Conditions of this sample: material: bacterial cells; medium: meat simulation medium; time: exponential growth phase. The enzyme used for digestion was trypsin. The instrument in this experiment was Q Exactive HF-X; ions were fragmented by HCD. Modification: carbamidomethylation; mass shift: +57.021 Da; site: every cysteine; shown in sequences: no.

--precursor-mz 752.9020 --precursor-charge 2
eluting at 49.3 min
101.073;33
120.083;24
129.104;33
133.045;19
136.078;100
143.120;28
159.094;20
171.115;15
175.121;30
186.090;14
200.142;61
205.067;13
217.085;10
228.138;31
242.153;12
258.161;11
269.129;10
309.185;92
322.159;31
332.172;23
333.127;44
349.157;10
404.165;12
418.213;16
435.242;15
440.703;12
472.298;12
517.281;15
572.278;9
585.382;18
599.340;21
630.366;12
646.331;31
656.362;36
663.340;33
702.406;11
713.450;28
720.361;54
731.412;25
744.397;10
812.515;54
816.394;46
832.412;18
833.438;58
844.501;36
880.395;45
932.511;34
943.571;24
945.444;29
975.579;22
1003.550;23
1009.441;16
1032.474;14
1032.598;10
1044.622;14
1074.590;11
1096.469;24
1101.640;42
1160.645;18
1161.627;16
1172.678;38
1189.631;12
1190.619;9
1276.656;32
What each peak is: imm Q = 101.07, y(1) = 175.12, b(2) = 205.07, b(3)-CH4SO = 269.13, b(3) = 333.13, b(4) = 404.17, y(3) = 418.21, y(4) = 517.28, y(5) = 630.37, y(6) = 731.41, prec-NH3(2+) = 744.40, y(7) = 844.50, y(8) = 943.57, y(9) = 1044.62, y(10) = 1101.64, y(11) = 1172.68
Interpretation: M(+15.99)GQAGTVLTLVNER - 0.99
Mods: oxidation on M1
Molecular formula: C62H109N19O22S
Calculated monoisotopic mass: 1503.7715 Da
Share of listed intensity explained: 22%
Bond coverage: 11 of 13
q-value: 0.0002
From protein: DEAD/DEAH box helicase (RAK27_08325, A0AAW9K1C6)
Residues: 327-340
Protein's organism: Carnobacterium maltaromaticum
Order not shown by the fragments: M1-G2, N12-E13
Probable co-eluting peptide: KPVFLQVYGQSECGPMIM(+15.99)R (3+), giving y(2) = 322.16, y(3) = 435.24, b(4) = 472.30, b(5) = 585.38, y(5) = 663.34, y(6) = 720.36, b(7) = 812.52, y(7) = 880.40, b(8) = 975.58, y(8) = 1009.44, b(9) = 1032.60, y(9) = 1096.47